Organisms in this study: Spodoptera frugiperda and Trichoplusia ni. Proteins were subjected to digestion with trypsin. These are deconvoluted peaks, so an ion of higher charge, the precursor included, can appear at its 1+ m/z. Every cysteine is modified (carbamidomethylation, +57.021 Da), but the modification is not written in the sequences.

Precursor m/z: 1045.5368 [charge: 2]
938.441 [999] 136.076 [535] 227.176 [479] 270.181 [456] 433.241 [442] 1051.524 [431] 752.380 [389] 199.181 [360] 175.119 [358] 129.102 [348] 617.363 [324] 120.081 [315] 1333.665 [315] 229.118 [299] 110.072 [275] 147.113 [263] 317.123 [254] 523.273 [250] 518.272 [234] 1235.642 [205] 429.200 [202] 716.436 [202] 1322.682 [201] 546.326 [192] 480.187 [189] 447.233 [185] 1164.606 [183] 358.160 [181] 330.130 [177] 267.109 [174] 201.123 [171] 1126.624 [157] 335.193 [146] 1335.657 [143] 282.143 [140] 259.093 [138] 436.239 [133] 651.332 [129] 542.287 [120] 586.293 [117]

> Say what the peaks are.
F immonium 120.08; a2 129.10; Y immonium 136.08; y1 147.11; internal LI-CO 199.18; internal LI 227.18; b3 270.18; y3 335.19; y4 436.24; y5 523.27; y6 651.33; y7 752.38; y9 938.44; y10 1051.52; y11 1164.61; y12 1235.64; y13 1322.68

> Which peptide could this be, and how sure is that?
GVIFSTYSALIGETQSTSTK
Posterior probability: 0.99
Alternatives: none close